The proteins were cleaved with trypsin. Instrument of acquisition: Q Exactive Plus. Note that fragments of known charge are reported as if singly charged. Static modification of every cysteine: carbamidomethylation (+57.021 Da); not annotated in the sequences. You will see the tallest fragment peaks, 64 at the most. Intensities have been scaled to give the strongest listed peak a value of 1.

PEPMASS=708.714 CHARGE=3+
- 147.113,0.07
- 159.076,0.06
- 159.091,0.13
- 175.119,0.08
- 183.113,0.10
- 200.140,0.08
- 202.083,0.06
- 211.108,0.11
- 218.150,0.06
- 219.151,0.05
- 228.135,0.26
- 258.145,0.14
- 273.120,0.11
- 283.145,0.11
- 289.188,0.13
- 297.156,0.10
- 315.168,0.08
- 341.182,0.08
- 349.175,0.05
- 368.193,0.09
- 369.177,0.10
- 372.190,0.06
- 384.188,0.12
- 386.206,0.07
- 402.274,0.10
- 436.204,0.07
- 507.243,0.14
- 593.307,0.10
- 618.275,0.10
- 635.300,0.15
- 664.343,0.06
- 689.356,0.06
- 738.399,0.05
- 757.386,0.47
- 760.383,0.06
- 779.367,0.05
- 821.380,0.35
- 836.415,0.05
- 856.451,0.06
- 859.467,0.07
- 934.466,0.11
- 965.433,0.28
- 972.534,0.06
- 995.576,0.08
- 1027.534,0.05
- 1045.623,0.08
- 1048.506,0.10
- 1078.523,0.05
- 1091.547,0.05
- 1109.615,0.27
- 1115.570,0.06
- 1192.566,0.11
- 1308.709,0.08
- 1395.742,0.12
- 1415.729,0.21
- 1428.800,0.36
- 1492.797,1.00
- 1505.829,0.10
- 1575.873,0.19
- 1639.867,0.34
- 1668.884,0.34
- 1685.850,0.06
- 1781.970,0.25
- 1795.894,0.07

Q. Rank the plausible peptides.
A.
#1 LNSAVFPSAQGGPLM(ox)HVIAAK (confidence 99%)

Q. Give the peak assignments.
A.
147.113,y1
200.140,a2
211.108,b2-NH3
218.150,y2
228.135,b2
258.145,SAV internal
273.120,NSA internal
289.188,y3
297.156,b3-H2O
315.168,b3
368.193,b4-H2O
369.177,b4-NH3
372.190,NSAV internal
384.188,PSAQ internal
386.206,b4
402.274,y4
995.576,y9
1045.623,y11-CH4SO
1109.615,y11
1308.709,y13
1395.742,y14
1428.800,y15-CH4SO
1492.797,y15
1575.873,y16-CH4SO
1639.867,y16

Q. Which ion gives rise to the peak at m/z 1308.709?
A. The peak at m/z 1308.709 is the ion y13, which here means the last 13 residues (AQGGPLMHVIAAK), charge 1+.

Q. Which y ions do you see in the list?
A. y1, y2, y3, y4, y9, y11, y13, y14, y15 and y16.